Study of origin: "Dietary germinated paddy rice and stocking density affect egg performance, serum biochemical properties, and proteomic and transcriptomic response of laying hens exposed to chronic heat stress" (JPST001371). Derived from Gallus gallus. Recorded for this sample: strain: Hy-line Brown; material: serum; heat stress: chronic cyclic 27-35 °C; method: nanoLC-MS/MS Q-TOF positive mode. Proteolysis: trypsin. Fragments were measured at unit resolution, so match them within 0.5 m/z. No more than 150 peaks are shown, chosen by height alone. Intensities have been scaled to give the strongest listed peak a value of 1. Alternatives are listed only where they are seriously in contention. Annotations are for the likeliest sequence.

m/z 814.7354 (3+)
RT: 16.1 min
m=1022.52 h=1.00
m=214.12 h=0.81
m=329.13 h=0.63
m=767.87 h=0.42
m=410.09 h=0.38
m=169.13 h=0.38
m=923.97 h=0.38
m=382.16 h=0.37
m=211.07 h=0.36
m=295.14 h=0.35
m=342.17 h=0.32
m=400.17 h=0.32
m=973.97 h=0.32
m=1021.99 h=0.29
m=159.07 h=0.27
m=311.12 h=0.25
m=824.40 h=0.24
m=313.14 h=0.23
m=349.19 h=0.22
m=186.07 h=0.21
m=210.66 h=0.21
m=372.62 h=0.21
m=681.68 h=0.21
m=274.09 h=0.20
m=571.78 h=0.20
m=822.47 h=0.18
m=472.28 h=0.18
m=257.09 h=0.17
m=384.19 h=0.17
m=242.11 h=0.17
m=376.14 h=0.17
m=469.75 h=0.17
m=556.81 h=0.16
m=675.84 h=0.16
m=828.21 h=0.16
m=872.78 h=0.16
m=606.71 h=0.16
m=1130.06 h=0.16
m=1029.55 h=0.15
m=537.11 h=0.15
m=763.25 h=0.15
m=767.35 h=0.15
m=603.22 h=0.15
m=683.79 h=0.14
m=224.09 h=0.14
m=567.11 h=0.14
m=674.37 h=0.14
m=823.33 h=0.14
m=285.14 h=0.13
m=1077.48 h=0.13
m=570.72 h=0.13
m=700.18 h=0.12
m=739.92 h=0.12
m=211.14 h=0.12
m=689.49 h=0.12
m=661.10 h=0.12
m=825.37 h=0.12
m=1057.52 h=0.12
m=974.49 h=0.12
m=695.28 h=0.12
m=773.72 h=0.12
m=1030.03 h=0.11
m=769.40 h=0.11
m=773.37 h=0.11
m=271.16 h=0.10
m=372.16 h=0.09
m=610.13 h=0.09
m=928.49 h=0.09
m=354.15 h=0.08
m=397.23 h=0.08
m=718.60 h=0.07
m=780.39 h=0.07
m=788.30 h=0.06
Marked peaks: y4 at 472.28, y6 +SN[+0.9840] at 674.37, y13++ at 767.87, y14++ +I at 824.40, y16++ +TV at 923.97, y17++ +V at 973.97, y18++ +P at 1022.52, y19++ +A at 1057.52, y21++ +GS at 1130.06, b3 +SPG at 242.11, b4 +S at 329.13, b5 +A at 400.17, b11++ at 537.11, b18++ at 928.49, b3-H2O at 224.09, b4-H2O at 311.12, b5-H2O at 382.16, a3 at 214.12
Peptide: SPGSAPVTVIYSNNQRPSN[+0.9840]IPSR
Estimated probability: 80%
Could also be: SPGSAPVTVIYSNN[+0.9840]QRPSNIPSR [5%]; SPGSAPVTVIYSN[+0.9840]NQRPSNIPSR [5%]
The fragments leave the site open.
Precursor neutral mass: 2441.184 Da